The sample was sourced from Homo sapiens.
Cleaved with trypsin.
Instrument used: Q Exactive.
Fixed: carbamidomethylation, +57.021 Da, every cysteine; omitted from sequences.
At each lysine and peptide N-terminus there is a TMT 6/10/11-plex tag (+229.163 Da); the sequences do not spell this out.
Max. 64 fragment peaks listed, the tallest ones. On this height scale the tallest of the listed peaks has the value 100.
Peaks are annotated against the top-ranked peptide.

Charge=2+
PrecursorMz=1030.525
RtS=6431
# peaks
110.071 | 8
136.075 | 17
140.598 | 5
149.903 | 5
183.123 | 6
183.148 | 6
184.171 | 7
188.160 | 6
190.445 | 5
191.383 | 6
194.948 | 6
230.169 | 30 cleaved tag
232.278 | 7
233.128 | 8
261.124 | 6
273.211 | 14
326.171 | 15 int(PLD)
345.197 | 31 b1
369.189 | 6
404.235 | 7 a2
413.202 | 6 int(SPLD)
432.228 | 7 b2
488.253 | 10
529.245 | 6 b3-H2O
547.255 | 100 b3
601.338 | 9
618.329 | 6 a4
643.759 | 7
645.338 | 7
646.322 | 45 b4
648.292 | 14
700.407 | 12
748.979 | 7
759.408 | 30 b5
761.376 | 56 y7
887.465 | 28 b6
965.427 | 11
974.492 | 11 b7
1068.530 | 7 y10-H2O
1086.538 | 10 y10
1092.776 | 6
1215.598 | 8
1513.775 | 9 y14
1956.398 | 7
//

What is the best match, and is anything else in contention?
N(deam)SDVLQSPLDSAARDEL (99%)

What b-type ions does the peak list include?
b1, b2, b3, b4, b5, b6 and b7.

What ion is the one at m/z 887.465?
Ion b6 is the peak at m/z 887.465: the first 6 residues (NSDVLQ), charge 1+.

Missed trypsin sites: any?
Uncut after R14; total 1.

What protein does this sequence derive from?
Procollagen galactosyltransferase 1 (COLGALT1, Q8NBJ5), residues 606 to 622.